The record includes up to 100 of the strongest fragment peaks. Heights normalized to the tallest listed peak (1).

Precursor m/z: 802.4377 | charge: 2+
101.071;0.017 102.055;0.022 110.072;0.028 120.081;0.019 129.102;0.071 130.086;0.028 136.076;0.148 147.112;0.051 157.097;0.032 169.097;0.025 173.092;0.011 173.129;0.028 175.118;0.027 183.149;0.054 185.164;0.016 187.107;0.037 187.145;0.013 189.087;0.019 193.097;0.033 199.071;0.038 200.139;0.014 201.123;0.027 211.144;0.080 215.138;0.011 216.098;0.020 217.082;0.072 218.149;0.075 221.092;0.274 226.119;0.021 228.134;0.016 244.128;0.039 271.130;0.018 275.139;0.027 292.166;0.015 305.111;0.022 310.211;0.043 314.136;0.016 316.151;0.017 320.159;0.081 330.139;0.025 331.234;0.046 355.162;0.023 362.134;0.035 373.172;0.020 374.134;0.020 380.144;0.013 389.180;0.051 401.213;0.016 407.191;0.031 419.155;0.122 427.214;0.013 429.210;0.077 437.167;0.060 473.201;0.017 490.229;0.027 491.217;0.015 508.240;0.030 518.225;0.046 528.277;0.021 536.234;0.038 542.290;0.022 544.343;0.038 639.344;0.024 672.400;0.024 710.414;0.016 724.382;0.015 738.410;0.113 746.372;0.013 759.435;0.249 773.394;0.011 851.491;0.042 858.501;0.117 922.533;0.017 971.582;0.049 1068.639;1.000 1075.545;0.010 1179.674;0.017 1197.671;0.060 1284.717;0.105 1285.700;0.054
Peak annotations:
y1	147.11
y2	218.15
y3	331.23
y5	544.34
y6	672.40
y7	759.44
y8	858.50
y9	971.58
y10	1068.64
y11	1197.67
y12	1284.72
b2	221.09
b3	320.16
b4	407.19
b5	536.23
b7	746.37
y1-18	129.10
y1-17	130.09
y2-18	200.14
y2-17	201.12
y11-18	1179.67
b4-18	389.18
b5-18	518.23
a2	193.10
a3	292.17
a5	508.24
int GV	157.10
int VS-18	169.10
int PL-28	183.15
int VS	187.11
int SE-28	189.09
int SE-18	199.07
int PL	211.14
int SQ	216.10
int SE	217.08
int GVS-18	226.12
int GVS	244.13
int PLV	310.21
int SEP	314.14
int VSE	316.15
int SQN	330.14
int GVSE	373.17
int SEPL	427.21
int VSQN	429.21
int PLVSQN	639.34
imm. Q	101.07
imm. E	102.06
imm. Y	136.08
Candidate: YGVSEPLVSQNVIAK
P(correct): 0.99
Modified residues: none | Chemical formula: C72H118N18O23 | Calculated mass: 1602.8617 Da | Intensity explained: 79% | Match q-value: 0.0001 | Protein match: Titin isoform X1 (ttn.1, A0AC58GHJ4) | Position in protein: 22080-22094 | Taxon: Danio rerio | Residues the ladder does not order: Y1-G2, N11-V12

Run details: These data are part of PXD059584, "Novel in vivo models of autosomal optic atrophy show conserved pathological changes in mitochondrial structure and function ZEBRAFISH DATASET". Sample organism: Danio rerio. The digestion used trypsin. The instrument in this experiment was Q Exactive. These are deconvoluted peaks, so an ion of higher charge, the precursor included, can appear at its 1+ m/z.